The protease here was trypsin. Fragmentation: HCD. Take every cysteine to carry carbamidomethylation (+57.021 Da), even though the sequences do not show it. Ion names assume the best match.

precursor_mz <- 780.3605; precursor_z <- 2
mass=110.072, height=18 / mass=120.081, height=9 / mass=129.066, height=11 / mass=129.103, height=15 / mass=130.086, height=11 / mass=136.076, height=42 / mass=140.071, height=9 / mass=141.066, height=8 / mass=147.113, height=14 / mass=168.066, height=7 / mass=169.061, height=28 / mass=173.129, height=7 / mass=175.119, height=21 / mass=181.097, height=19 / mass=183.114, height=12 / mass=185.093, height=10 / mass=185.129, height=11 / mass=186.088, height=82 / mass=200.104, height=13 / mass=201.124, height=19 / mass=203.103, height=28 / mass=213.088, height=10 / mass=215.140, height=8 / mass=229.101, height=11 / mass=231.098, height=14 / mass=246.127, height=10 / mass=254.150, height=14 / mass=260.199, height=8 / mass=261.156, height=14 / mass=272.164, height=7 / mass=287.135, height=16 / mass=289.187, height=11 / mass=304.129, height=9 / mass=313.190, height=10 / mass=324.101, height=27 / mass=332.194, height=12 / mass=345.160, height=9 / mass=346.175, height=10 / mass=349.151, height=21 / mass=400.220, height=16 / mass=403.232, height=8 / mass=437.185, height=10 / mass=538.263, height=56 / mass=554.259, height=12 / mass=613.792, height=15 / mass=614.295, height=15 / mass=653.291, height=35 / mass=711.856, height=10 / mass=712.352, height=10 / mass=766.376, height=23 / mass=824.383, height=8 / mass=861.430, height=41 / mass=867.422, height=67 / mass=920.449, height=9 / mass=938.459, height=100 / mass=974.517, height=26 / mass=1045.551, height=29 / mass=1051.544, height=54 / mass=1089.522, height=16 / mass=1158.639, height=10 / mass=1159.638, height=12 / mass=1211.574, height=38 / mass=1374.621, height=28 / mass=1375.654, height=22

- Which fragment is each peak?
  938.46 (y8); 186.09 (b2); 867.42 (y7); 538.26 (y4); 1051.54 (y9); 136.08 (imm. Y); 1211.57 (y10); 653.29 (y5); 169.06 (b2-NH3); 324.10 (int. YC); 766.38 (y6); 349.15 (b3); 175.12 (y1); 287.14 (y2-NH3); 185.13 (int. LA); 437.19 (int. YCL); 920.45 (y8-H2O); 345.16 (int. CLA); 215.14 (int. TI)

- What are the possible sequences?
  GQYCLATIDAYER
P(correct): 99%
Competing matches: none in contention
Probably co-isolated: LSAQLALGENSDVIK/2 at m/z 779.43, with 147.11 (y1); 201.12 (b2); 260.20 (y2); 400.22 (b4); 861.43 (y8); 974.52 (y9); 1045.55 (y10); 1158.64 (y11)